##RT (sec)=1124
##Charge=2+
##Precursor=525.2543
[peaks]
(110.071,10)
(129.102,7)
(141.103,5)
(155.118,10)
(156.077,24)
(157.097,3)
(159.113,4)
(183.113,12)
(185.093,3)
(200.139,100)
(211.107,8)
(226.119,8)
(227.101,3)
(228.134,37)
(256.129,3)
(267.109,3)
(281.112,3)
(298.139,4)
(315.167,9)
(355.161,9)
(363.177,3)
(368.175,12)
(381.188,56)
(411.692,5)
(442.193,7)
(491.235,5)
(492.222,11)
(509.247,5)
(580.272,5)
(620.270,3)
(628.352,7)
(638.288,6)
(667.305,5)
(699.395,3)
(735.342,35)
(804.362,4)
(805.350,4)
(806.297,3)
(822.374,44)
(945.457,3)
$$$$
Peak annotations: 156.08: y1 +H, 381.19: y3 +PQ, 509.25: y4 +Q, 638.29: y5 +E, 735.34: y6 +P, 368.18: y6++, 822.37: y7 +S, 411.69: y7++, 228.13: b2 +NI, 315.17: b3 +S, 267.11: y2-NH3, 363.18: y3-H2O, 491.24: y4-H2O, 492.22: y4-NH3, 804.36: y7-H2O, 805.35: y7-NH3, 211.11: b2-NH3, 298.14: b3-NH3, 200.14: a2, 157.10: int SP-CO, 185.09: int SP, 226.12: int QP, 227.10: int PE, 355.16: int PEQ, 442.19: int SPEQ, 580.27: int PEQPQ, 110.07: Imm-H
Candidate peptides:
* NISPEQPQH (prob. 99%)
Mods: none; Share of listed intensity explained: 86%; Backbone bonds with an ion: 6 of 8; Precursor neutral mass: 1048.494 Da

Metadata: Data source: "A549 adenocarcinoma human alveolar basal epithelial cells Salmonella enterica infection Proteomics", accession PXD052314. The study's record names Escherichia coli and Homo sapiens. The sample: strain: A549; material: cells. The analysis was done without digesting the sample with a protease. Precursors were fragmented using HCD; instrument: Orbitrap Exploris 480.